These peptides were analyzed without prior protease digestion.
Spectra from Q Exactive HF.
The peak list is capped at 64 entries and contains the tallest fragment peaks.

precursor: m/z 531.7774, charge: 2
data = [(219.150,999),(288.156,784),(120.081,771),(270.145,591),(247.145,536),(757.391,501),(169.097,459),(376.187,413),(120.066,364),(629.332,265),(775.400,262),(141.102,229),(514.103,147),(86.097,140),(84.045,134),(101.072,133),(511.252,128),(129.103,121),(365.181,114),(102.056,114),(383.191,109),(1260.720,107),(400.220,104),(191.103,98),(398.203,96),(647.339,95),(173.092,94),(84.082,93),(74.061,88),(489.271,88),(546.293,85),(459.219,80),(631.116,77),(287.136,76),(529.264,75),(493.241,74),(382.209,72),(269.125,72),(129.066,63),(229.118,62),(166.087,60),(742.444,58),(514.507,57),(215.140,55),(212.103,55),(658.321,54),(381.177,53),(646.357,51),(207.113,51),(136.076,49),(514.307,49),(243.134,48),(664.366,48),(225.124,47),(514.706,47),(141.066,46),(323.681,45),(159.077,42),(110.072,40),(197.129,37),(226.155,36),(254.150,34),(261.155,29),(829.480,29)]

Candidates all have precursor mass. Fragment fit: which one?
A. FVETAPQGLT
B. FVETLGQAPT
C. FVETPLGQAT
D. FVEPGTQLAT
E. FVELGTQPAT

E. Matches among the b and y ions: 3 for A, 6 for B, 5 for C, 4 for D and 9 for E.

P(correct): 0.99
Peak labels:
* 219.150 = a2
* 288.156 = y3
* 120.081 = F immonium
* 270.145 = y3-18
* 247.145 = b2
* 757.391 = b7-18
* 169.097 = int PA
* 376.187 = b3
* 120.066 = y1
* 629.332 = b6-18
* 775.400 = b7
* 141.102 = int PA-28
* 86.097 = L/I immonium
* 84.045 = E-18 immonium
* 101.072 = Q immonium
* 102.056 = y1-18
* 400.220 = int LGTQ
* 191.103 = y2
* 398.203 = y4-18
* 647.339 = b6
* 173.092 = y2-18
* 74.061 = T immonium
* 489.271 = b4
* 546.293 = b5
* 287.136 = int GTQ
* 269.125 = int GTQ-18
* 229.118 = int VE
* 215.140 = int EL-28
* 243.134 = int EL
* 225.124 = int EL-18
* 141.066 = int GT-18
* 159.077 = int GT